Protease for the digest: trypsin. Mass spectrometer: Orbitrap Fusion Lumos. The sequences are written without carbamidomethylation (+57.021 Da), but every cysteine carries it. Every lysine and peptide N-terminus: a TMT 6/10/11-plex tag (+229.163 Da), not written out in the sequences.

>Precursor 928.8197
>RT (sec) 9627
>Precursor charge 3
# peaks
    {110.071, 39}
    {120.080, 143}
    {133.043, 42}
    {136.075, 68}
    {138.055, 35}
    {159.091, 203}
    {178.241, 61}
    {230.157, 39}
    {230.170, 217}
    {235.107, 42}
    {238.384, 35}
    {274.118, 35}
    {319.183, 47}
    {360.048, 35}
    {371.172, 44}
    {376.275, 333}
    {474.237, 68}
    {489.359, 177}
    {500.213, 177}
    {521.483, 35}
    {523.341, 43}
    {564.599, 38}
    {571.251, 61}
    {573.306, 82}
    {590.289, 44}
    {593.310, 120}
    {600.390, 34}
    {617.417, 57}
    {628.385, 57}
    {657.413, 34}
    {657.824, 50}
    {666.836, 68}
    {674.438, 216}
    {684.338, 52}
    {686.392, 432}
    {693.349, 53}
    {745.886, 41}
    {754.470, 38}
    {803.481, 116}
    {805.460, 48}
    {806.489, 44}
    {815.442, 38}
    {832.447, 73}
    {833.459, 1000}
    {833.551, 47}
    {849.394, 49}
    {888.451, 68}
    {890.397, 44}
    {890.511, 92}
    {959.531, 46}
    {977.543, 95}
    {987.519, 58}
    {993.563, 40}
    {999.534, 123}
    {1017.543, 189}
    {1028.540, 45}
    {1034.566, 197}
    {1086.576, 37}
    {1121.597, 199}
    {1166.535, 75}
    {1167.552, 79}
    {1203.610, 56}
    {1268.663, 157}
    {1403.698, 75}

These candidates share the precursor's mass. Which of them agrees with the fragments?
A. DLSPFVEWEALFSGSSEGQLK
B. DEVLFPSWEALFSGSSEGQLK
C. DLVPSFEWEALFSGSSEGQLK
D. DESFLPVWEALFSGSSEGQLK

B, DEVLFPSWEALFSGSSEGQLK.

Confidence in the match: almost certain, 99%
Ions assigned:
120.080	imm(F)
159.091	imm(W)
230.170	whole tag
235.107	int. FS
274.118	int. SW
371.172	int. PSW
376.275	y1
474.237	b2
489.359	y2
500.213	int. PSWE
571.251	int. PSWEA
573.306	b3
600.390	y3-NH3
617.417	y3
657.413	y4-NH3
674.438	y4
684.338	int. PSWEAL
686.392	b4
803.481	y5
805.460	a5
815.442	b5-H2O
833.459	b5
890.511	y6
959.531	y7-H2O
977.543	y7
999.534	b7-H2O
1017.543	b7
1034.566	y8
1121.597	y9
1268.663	y10
1403.698	b10